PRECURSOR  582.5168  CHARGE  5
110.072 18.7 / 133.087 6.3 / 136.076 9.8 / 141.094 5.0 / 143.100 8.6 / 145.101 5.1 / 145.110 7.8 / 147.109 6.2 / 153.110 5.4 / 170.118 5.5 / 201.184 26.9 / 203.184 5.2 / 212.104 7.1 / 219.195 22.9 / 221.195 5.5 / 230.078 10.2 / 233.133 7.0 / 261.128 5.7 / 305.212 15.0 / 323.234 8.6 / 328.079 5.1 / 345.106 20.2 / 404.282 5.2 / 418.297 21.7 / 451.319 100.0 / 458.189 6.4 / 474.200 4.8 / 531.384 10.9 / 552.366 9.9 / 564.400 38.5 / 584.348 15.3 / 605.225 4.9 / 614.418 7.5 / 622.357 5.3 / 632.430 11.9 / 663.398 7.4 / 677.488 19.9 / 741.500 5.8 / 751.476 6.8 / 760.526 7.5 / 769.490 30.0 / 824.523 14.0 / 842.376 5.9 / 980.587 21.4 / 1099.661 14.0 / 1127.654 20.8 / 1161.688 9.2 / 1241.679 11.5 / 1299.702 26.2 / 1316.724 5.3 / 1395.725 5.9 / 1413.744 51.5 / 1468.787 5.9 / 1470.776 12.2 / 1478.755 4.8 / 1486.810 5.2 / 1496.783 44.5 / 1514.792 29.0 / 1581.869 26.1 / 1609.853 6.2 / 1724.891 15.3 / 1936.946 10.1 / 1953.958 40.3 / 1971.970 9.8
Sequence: (+304.21)-IITHPNFN(+0.98)GNTLDNDIM(+15.99)LIK(+304.21)
Est. probability: 75%
Runners-up: (+304.21)-IITHPNFNGN(+0.98)TLDNDIM(+15.99)LIK(+304.21), 15%
Positional isomers that this scan does not fully resolve.
Observed mass: 2907.548 Da
Annotated peaks for the first candidate:
| m/z | ion |
|---|---|
| 110.072 | H immonium |
| 212.104 | internal-PN |
| 230.078 | internal-DN |
| 233.133 | internal-IM(+15.99)-28 |
| 261.128 | internal-IM(+15.99) |
| 305.212 | cleaved tag |
| 345.106 | internal-DND |
| 418.297 | b1 |
| 451.319 | y1 |
| 458.189 | internal-LDND |
| 474.200 | internal-PNFN(+0.98) |
| 531.384 | b2 |
| 564.400 | y2 |
| 614.418 | b3-18 |
| 632.430 | b3 |
| 677.488 | y3 |
| 751.476 | b4-18 |
| 760.526 | y4-64 |
| 769.490 | b4 |
| 824.523 | y4 |
| 980.587 | b6 |
| 1099.661 | a7 |
| 1127.654 | b7 |
| 1299.702 | b9 |
| 1395.725 | b10-18 |
| 1413.744 | b10 |
| 1496.783 | b11-18 |
| 1514.792 | b11 |
| 1724.891 | b13-18 |
| 1953.958 | b15-18 |
| 1971.970 | b15 |

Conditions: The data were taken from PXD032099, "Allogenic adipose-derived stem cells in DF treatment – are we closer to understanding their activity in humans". The sample is from Homo sapiens. Enzyme used for proteolysis: trypsin. The mass spectrometer used for acquisition was Q Exactive. Note that fragments of known charge are reported as if singly charged.